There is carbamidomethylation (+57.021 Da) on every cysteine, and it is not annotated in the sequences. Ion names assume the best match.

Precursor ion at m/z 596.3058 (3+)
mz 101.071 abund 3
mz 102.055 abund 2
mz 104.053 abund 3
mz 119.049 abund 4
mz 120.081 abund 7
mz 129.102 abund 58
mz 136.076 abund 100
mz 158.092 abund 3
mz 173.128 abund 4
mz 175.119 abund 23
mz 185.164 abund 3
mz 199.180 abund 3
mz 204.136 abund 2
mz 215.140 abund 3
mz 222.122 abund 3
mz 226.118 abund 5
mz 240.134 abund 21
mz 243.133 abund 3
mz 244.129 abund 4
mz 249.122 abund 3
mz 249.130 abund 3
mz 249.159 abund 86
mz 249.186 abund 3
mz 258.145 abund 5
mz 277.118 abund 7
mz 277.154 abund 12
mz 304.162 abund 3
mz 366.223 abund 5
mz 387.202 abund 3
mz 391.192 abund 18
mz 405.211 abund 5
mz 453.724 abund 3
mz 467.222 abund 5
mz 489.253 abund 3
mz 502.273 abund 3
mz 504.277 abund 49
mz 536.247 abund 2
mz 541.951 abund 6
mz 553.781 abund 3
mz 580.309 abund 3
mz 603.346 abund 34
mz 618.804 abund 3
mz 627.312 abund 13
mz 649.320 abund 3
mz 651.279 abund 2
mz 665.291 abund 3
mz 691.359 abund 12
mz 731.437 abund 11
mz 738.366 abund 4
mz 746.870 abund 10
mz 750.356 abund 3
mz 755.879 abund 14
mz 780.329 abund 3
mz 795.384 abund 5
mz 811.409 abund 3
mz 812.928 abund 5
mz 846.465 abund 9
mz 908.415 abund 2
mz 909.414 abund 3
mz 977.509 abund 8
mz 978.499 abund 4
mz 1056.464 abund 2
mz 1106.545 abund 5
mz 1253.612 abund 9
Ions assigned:
102.055,Imm-E
104.053,Imm-M
120.081,Imm-F
136.076,Imm-Y
158.092,y1-17
175.119,y1
215.140,int(IE-28)
240.134,int(EK-18)
243.133,int(IE)
244.129,y4-17^2+
249.122,int(FE-28)
249.159,a2
258.145,int(EK)
277.118,int(FE)
277.154,b2
304.162,y2
366.223,y6^2+
387.202,int(EKF-18)
391.192,y3
405.211,int(EKF)
489.253,y8^2+
504.277,y4
541.951,y13^3+
553.781,y9^2+
603.346,y5
618.804,y10-17^2+
627.312,y10^2+
691.359,y11^2+
731.437,y6
746.870,y12-18^2+
755.879,y12^2+
846.465,y7
977.509,y8
1056.464,b8
1106.545,y9
1253.612,y10
Peptide: YIEKFEMDKVLSER
Confidence: very high, 99%
Modified residues: none
Molecular formula: C80H127N19O25S
Monoisotopic mass: 1785.8971 Da
Precursor error: -0.9 ppm
Measured neutral mass: 1785.896 Da
Stretches of unproven order: none

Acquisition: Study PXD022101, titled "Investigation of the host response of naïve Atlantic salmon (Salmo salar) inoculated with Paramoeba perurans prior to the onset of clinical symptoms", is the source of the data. The sample was obtained from Salmo salar. For digestion, trypsin was used. How were the spectra acquired? On Q Exactive, using HCD.